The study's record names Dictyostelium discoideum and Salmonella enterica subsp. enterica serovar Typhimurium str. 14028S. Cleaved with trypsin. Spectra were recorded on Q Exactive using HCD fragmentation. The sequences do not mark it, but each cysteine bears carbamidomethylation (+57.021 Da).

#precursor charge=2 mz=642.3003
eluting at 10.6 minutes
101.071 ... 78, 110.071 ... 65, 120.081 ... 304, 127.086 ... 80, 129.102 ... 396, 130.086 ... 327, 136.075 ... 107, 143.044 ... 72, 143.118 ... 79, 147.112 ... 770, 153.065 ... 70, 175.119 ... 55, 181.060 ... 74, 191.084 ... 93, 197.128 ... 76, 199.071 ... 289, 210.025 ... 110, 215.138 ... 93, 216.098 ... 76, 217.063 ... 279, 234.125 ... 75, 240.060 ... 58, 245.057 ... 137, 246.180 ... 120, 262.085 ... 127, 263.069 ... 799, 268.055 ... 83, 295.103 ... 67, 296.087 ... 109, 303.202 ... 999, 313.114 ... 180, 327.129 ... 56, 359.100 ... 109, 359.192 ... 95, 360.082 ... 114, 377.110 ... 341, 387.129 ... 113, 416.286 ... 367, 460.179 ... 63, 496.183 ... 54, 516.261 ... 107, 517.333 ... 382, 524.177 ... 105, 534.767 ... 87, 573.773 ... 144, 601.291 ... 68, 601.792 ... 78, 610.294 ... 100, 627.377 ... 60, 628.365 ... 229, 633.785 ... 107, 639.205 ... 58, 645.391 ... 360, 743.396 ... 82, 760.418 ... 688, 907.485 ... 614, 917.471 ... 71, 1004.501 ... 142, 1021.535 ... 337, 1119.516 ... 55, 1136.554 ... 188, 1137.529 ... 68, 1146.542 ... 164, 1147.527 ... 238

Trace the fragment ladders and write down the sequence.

Given a precursor m/z of 642.3003 and a charge of 2+, the neutral mass equals 1282.586 Da.

y fragments, read from the C-terminus, starting with one water and one proton (19.018):
y1 147.112: +128.094 = K
y2 246.180: +99.068 = V
y3 303.202: +57.022 = G
y4 416.286: +113.084 = L/I
y5 517.333: +101.047 = T
y6 645.391: +128.058 = Q
y7 760.418: +115.027 = D
y8 907.485: +147.067 = F
y9 1021.535: +114.050 = N
y10 1136.554: +115.019 = D
Delta (MH+ - last y): 147.04 = M(+15.99)

The b ions, taken from the N-terminus, build up from a proton (1.007):
b2 263.069: +262.062 = a gap (could be D + M(+15.99), or M + M, in either order)
b3 377.110: +114.041 = N
b4 524.177: +147.067 = F
b5 639.205: +115.028 = D

Sequence matched: M(+15.99)DNFDQTIGVK (theoretical mass 1282.586 Da). Caveat: nothing in these steps tells L from I.

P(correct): 0.99
Peak identities: 101.07 immonium Q, 120.08 immonium F, 129.10 y1-H2O, 130.09 y1-NH3, 147.11 y1, 197.13 int. TI-H2O, 199.07 b2-CH4SO, 215.14 int. TI, 245.06 b2-H2O, 246.18 y2, 263.07 b2, 303.20 y3, 313.11 b3-CH4SO, 359.10 b3-H2O, 360.08 b3-NH3, 377.11 b3, 416.29 y4, 460.18 b4-CH4SO, 496.18 a4, 517.33 y5, 524.18 b4, 627.38 y6-H2O, 628.37 y6-NH3, 633.79 precursor-NH3²⁺, 639.21 b5, 645.39 y6, 743.40 y7-NH3, 760.42 y7, 907.49 y8, 1004.50 y9-NH3, 1021.54 y9, 1136.55 y10